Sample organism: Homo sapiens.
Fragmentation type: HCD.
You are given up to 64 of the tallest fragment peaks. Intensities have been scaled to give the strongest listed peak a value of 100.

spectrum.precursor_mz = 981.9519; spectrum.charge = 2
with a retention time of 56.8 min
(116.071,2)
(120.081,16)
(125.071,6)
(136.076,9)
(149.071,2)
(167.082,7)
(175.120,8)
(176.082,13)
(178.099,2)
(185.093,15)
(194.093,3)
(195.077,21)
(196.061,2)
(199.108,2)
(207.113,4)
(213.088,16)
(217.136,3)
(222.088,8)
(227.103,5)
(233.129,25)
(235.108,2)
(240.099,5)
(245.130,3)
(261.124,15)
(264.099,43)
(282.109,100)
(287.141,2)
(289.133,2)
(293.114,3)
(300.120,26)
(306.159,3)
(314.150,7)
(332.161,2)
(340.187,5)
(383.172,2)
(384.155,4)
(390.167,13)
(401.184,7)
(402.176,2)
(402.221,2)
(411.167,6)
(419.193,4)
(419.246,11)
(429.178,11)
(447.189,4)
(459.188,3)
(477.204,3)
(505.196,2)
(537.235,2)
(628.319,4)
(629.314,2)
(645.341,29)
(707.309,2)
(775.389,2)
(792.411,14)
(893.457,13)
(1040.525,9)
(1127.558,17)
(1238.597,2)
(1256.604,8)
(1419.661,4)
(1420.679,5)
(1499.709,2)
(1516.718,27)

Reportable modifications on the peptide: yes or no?
Negative.

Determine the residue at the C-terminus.
R = arginine.

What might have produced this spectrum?
DPSFPYESFTFPELMR 0.99

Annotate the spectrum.
- y1, 175.120
- y2, 306.159
- y3, 419.246
- y5, 645.341
- y6, 792.411
- y7, 893.457
- y8, 1040.525
- y9, 1127.558
- y10, 1256.604
- y11, 1419.661
- y12, 1516.718
- b2, 213.088
- b3, 300.120
- b4, 447.189
- b6, 707.309
- y2-NH3, 289.133
- y3-NH3, 402.221
- y5-NH3, 628.319
- y6-NH3, 775.389
- y10-H2O, 1238.597
- b2-H2O, 195.077
- b3-H2O, 282.109
- b4-H2O, 429.178
- a2, 185.093
- a4, 419.193
- int PE-CO, 199.108
- int SF-CO, 207.113
- int FP-CO, 217.136
- int PE, 227.103
- int PY-CO, 233.129
- int SF, 235.108
- int FP, 245.130
- int PY, 261.124
- int YE, 293.114
- int PSF-H2O, 314.150
- int PSF, 332.161
- int PEL, 340.187
- int PYE, 390.167
- int FPYE, 537.235
- imm. F, 120.081
- imm. Y, 136.076

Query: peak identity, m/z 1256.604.
m/z 1256.604, ion y10, the last 10 residues (ESFTFPELMR), charge 1+.